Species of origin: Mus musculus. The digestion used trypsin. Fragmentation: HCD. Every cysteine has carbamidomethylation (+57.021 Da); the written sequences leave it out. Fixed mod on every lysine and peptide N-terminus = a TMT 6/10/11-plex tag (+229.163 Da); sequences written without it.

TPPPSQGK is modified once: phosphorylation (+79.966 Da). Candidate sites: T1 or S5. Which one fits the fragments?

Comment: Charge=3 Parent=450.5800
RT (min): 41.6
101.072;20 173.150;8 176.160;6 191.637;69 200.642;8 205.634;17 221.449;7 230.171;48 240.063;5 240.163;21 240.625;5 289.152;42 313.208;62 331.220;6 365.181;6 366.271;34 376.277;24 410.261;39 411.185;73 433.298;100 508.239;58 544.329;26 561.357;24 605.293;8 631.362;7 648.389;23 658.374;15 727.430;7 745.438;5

The fragment evidence, b1 at 411.185, b2 at 508.239 and y4 at 648.389, agrees with T1 but not with S5. Modified at T1: T[+79.9663]PPPSQGK.

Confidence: high, 99%
Matched peaks:
101.072	Imm-Q
230.171	cleaved tag
376.277	y1
410.261	b2-H3PO4
411.185	b1
433.298	y2
508.239	b2
544.329	y3-NH3
561.357	y3
605.293	b3
631.362	y4-NH3
648.389	y4
727.430	y5-H2O
745.438	y5